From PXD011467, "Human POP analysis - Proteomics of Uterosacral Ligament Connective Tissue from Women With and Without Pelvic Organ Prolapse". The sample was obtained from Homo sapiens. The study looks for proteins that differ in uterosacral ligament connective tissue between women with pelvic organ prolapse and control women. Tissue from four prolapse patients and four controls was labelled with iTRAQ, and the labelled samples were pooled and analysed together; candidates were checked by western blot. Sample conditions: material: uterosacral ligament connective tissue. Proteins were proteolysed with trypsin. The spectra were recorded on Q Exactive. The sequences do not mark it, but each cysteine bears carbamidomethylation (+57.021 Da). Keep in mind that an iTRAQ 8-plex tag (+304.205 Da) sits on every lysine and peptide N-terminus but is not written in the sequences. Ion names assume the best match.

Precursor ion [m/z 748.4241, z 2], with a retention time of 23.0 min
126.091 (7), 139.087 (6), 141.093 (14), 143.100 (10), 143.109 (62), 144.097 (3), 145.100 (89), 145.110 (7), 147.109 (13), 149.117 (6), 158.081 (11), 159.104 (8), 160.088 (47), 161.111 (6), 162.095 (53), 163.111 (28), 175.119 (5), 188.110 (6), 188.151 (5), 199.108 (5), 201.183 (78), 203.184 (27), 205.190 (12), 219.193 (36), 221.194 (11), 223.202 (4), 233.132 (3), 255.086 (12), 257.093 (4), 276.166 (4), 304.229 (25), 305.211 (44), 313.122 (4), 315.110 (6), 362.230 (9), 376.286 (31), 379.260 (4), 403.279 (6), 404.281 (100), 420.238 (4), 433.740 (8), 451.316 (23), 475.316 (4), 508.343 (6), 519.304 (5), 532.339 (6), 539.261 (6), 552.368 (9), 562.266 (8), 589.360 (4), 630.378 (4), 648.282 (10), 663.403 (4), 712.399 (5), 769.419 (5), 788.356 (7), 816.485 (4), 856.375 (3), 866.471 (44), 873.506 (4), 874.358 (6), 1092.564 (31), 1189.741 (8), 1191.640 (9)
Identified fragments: y1 +K 451.316; y2 +T 552.368; y3 +C 712.399; y4 +G 769.419; y5 +P 866.471; y5++ 433.740; y7 +PE 1092.564; b1 +V 404.281; b3 +PE 630.378; a1 376.286; internal PGC 315.110; tag ion 305.211
ID: VPEPGCTK, probability 98%
Molecular formula: C51[13C]14H110N16[15N]2O19S
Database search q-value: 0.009
Protein: Small proline-rich protein 3 (SPRR3, Q9UBC9)
Taxon: Homo sapiens
Observed mass: 1494.834 Da